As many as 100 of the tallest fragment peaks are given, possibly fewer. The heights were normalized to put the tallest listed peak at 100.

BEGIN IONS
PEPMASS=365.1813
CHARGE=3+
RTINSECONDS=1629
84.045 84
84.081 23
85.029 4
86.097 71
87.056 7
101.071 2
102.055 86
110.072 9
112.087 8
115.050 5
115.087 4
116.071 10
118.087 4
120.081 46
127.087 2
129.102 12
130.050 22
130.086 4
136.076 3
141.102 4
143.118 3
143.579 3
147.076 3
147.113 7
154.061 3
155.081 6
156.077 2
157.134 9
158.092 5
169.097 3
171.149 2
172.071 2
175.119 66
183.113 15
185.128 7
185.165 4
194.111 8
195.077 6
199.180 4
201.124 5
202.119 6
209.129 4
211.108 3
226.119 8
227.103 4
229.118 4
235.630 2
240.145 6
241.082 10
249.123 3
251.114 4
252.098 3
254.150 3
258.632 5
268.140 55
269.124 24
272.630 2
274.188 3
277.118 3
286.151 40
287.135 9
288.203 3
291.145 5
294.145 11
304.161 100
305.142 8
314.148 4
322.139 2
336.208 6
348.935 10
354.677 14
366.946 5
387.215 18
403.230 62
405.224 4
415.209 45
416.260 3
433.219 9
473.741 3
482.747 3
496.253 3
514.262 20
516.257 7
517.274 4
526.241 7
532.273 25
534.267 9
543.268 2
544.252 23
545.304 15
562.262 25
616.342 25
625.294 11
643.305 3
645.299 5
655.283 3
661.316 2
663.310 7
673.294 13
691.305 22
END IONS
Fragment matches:
y1 +R: 175.119
y2 +E: 304.161
y3 +V: 403.230
y3²⁺: 202.119
y4 +E: 532.273
y5 +E: 661.316
y7²⁺ +RF: 482.747
b2 +ER: 286.151
b2²⁺: 143.579
b3 +F: 433.219
b4 +E: 562.262
b5 +E: 691.305
y1-NH3: 158.092
y2-NH3: 287.135
y4-H2O: 514.262
y5-H2O: 643.305
y7-H2O²⁺: 473.741
b2-H2O: 268.140
b2-NH3: 269.124
b3-H2O: 415.209
b4-H2O: 544.252
b4-H2O²⁺: 272.630
b5-H2O: 673.294
a1: 102.055
a3: 405.224
a4: 534.267
a5: 663.310
internal EV-CO: 201.124
internal EV-H2O: 211.108
internal EV: 229.118
internal FE-CO: 249.123
internal FE: 277.118
immonium E-H2O: 84.045
immonium R-NH3: 112.087
immonium F: 120.081
Proposed sequence: ERFEEVER
Match confidence: very high
Elemental formula: C46H72N14O17
Calculated mass: 1092.5200 Da
Matched intensity: 63%
Bonds covered: 7 of 7
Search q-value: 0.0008
From protein: Vitellogenin-6 (vit-6, P18948)
Protein positions: 103-110
Specificity: one end was not made by the enzyme
Residues the ladder does not order: none

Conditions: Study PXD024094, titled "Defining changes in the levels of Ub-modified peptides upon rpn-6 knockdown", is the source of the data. Taxonomy: Caenorhabditis elegans. The sample: material: whole worms; genotype: wild type; time: day 5 of adulthood; extract: diGly (K-ε-GG) peptide enrichment; treatment: vector RNAi (control). Protease: trypsin. MS2 spectra: HCD, acquired on Q Exactive HF.